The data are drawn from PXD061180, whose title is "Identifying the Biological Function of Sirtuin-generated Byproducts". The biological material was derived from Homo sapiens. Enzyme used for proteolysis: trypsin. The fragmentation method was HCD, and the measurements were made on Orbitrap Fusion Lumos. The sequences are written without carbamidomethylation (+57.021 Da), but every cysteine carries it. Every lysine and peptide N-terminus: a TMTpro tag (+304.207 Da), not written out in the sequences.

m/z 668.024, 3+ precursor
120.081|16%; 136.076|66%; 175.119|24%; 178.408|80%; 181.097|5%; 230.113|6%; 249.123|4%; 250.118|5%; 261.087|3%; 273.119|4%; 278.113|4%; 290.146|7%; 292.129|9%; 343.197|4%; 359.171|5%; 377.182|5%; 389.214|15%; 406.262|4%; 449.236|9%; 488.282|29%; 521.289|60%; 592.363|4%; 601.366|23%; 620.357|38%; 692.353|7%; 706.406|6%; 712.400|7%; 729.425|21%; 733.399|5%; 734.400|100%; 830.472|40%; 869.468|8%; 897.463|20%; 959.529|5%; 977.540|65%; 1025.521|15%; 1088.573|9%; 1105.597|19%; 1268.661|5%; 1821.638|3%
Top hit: TDVNYQFTQIVVDR
Probability: 0.99
PTMs: only the fixed ones; Chemical formula: C83[13C]7H141N21[15N]2O28; Matched intensity: 85%; Bonds covered: 13 of 13; Organism: Homo sapiens; Neutral mass: 2001.050 Da
Peak identities: {"175.119": "y1", "290.146": "y2", "389.214": "y3", "488.282": "y4", "601.366": "y5", "729.425": "y6", "830.472": "y7", "977.540": "y8", "1105.597": "y9", "1268.661": "y10", "406.262": "b1", "521.289": "b2", "620.357": "b3", "734.400": "b4", "897.463": "b5", "1025.521": "b6", "273.119": "y2-NH3", "712.400": "y6-NH3", "959.529": "y8-H2O", "1088.573": "y9-NH3", "592.363": "a3", "706.406": "a4", "869.468": "a5", "230.113": "TQ internal", "249.123": "FT internal", "250.118": "NY-CO internal", "278.113": "NY internal", "292.129": "YQ internal", "343.197": "TQI internal", "377.182": "VNY internal", "120.081": "imm F", "136.076": "imm Y"}